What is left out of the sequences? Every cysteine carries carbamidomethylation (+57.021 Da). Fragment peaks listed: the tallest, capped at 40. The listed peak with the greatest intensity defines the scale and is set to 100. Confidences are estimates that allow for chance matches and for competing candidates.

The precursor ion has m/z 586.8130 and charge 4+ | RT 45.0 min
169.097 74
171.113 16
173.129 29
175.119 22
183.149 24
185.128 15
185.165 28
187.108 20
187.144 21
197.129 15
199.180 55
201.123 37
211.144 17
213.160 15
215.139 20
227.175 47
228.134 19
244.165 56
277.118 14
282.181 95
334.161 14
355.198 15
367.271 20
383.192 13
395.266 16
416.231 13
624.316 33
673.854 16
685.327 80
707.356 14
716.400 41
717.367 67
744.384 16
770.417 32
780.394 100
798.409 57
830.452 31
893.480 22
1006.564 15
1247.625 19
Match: DTRPSQIISVFENLKQDEPK
Chance of being right: 90%
Could also be: nothing close
Precursor mass error: +6.8 ppm | Share of listed intensity explained: 61% | Cleavages seen: 8 of 19 | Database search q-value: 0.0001 | Precursor neutral mass: 2343.223 Da
Peaks accounted for: internal IS-28 = 173.129, y(3)^2 = 187.108, internal II-28 = 199.180, internal IS = 201.123, internal II = 227.175, internal NL = 228.134, y(2) = 244.165, internal FE = 277.118, b(6)-18^2 = 334.161, y(3)-18 = 355.198, y(10)^2 = 624.316, y(11)^2 = 673.854, b(6) = 685.327, y(12)^2 = 717.367, y(6) = 744.384, a(7) = 770.417, b(7)-18 = 780.394, b(7) = 798.409, y(14)^2 = 830.452, b(8)-18 = 893.480, y(10) = 1247.625

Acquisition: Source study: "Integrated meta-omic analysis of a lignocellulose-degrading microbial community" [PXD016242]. Recorded for this sample: organism: SEM1b microbial consortium (Ruminiclostridium thermocellum, Coprothermobacter proteolyticus, Methanothermobacter thermautotrophicus and others); material: cells from culture; medium: spruce cellulose medium; time: 23 h. Digestion of the proteins employed trypsin. Instrument: Q Exactive, HCD.